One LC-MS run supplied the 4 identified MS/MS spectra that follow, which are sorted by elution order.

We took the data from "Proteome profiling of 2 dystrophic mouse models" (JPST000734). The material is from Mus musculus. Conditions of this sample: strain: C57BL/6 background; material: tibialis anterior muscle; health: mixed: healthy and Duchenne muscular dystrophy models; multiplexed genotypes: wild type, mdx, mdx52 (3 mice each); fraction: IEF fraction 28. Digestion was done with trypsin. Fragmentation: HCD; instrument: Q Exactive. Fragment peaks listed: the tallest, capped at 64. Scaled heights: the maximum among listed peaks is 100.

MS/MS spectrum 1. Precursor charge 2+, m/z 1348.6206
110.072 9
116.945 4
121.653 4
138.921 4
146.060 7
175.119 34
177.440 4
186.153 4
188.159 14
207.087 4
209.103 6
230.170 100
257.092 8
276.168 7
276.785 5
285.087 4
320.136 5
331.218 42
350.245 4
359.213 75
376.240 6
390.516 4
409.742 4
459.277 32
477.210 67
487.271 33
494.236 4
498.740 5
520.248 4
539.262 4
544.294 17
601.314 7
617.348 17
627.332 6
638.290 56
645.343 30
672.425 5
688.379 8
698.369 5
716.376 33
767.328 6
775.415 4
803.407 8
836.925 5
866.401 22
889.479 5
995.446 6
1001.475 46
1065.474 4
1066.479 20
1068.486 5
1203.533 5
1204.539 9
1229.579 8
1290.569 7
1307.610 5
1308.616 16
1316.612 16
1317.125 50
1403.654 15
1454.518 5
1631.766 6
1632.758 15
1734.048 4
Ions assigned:
ion	m/z
y(1)	175.119
y(2)	276.168
y(3)	494.236
y(5)	638.290
y(6)	767.328
y(7)	866.401
y(8)	995.446
y(9)	1066.479
y(10)	1203.533
y(11)	1290.569
y(12)	1403.654
y(14)	1631.766
b(1)	359.213
b(2)	487.271
b(3)	544.294
b(4)	645.343
b(5)	716.376
b(6)	803.407
b(8)	1065.474
y(3)-NH3	477.210
b(4)-H2O	627.332
b(5)-H2O	698.369
b(8)-CH4SO	1001.475
b(10)-CH4SO	1229.579
a(1)	331.218
a(2)	459.277
a(4)	617.348
a(5)	688.379
a(6)	775.415
precursor-CH4SO²⁺	1316.612
internal HA	209.103
Imm-H	110.072
cleaved tag	230.170
Top hit: (tmt)-EQGTASM(ox)DVELSHAEVEGSW(diox)TR
Assignment confidence: fairly confident, 90%
Modified residues: a TMT 6/10/11-plex tag on the N-terminus, oxidation on M7 and dioxidation on W20; Elemental formula: C108[13C]4H175N30[15N]O44S; Cleavages seen: 18 of 21; Species: Mus musculus

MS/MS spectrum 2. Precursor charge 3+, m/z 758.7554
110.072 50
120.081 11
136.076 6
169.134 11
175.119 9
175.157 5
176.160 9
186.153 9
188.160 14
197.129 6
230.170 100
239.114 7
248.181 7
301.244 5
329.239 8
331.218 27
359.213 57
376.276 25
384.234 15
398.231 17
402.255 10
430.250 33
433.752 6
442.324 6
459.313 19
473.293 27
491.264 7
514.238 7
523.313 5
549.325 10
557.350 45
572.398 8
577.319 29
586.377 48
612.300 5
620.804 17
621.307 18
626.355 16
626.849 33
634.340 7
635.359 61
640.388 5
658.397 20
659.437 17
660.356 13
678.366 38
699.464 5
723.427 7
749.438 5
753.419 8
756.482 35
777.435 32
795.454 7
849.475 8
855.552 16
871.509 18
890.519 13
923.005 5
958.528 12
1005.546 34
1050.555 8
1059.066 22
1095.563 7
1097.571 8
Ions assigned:
ion	m/z
y(1)	376.276
y(2)	473.293
y(3)	586.377
y(4)	699.464
y(5)	756.482
y(6)	871.509
y(9)²⁺	635.359
y(13)²⁺	849.475
y(14)²⁺	923.005
y(15)²⁺	958.528
b(1)	359.213
b(2)	430.250
b(3)	577.319
b(4)	678.366
b(5)	777.435
b(6)	890.519
b(7)	1005.546
y(9)-H2O²⁺	626.355
y(9)-NH3²⁺	626.849
b(4)-H2O	660.356
a(1)	331.218
a(2)	402.255
a(3)	549.325
a(5)	749.438
internal DQNR	514.238
Imm-F	120.081
cleaved tag	230.170
Top hit: (tmt)-EAFTVIDQNRDGIID(-h2o)K(tmt)
Assignment confidence: fairly confident, 90%
Modified residues: a TMT 6/10/11-plex tag on the N-terminus, dehydration on D15 and a TMT 6/10/11-plex tag on K16; Elemental formula: C95[13C]8H166N24[15N]2O31; Cleavages seen: 13 of 15

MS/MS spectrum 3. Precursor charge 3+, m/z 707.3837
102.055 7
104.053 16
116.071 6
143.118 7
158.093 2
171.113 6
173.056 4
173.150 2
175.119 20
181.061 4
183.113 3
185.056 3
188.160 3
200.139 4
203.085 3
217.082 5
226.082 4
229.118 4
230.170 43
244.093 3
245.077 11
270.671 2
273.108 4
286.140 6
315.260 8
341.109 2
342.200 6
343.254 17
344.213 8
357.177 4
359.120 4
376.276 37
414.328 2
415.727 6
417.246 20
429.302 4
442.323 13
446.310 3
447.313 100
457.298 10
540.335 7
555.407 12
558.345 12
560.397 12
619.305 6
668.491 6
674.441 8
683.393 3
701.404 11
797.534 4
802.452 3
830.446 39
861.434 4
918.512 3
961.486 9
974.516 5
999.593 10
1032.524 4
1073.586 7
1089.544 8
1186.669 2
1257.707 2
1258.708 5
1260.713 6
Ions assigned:
ion	m/z
y(1)	376.276
y(2)	447.313
y(3)	560.397
y(4)	674.441
y(6)	918.512
b(1)	344.213
b(2)	457.298
b(3)	558.345
b(4)	701.404
b(5)	830.446
b(6)	961.486
b(7)	1032.524
b(8)	1089.544
b(3)-H2O	540.335
b(4)-H2O	683.393
a(2)	429.302
a(5)	802.452
internal GL-CO	143.118
internal GL	171.113
internal MA	203.085
internal DE-CO	217.082
internal EN-H2O	226.082
internal LD	229.118
internal EN	244.093
internal DE	245.077
internal E(me)E	273.108
internal GLD	286.140
internal DEN-H2O	341.109
internal ENI	357.177
internal DEN	359.120
Imm-E	102.055
Imm-M	104.053
cleaved tag	230.170
Top hit: (tmt)-NLTE(me)EMAGLDENIAK(tmt)
Assignment confidence: fairly confident, 90%
Modified residues: a TMT 6/10/11-plex tag on the N-terminus, methylation on E4 and a TMT 6/10/11-plex tag on K15; Elemental formula: C85[13C]8H156N20[15N]2O31S; Cleavages seen: 13 of 14

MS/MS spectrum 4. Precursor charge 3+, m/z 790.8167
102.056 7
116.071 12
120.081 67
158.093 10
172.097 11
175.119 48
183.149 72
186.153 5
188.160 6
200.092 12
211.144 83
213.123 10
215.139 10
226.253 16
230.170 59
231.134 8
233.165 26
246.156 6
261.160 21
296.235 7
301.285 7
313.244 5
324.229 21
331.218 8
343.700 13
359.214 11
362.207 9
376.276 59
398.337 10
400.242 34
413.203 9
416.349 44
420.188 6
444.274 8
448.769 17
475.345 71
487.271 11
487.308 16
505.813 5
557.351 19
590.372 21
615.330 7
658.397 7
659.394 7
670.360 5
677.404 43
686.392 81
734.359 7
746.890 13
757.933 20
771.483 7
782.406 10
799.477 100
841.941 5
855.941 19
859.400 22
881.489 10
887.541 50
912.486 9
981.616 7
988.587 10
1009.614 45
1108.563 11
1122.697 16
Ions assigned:
ion	m/z
y(1)	376.276
y(2)	475.345
y(3)	590.372
y(4)	677.404
y(6)	887.541
y(6)²⁺	444.274
y(7)	988.587
b(2)	557.351
b(3)	686.392
b(3)²⁺	343.700
b(4)	799.477
b(4)²⁺	400.242
b(5)²⁺	448.769
b(6)	1009.614
b(7)	1122.697
y(4)-H2O	659.394
a(3)	658.397
a(4)	771.483
a(6)	981.616
internal LP-CO	183.149
internal LP	211.144
internal IT	215.139
internal IF-CO	233.165
internal IF	261.160
internal LPL	324.229
internal FIT	362.207
internal PLSD	413.203
Imm-E	102.056
Imm-F	120.081
cleaved tag	230.170
Top hit: (tmt)-VK(succ)ELPLIFITPLSDVK(tmt)
Assignment confidence: fairly confident, 90%
Modified residues: a TMT 6/10/11-plex tag on the N-terminus, succinylation on K2 and a TMT 6/10/11-plex tag on K16; Elemental formula: C107[13C]8H190N20[15N]2O30; Cleavages seen: 12 of 15; Species: Mus musculus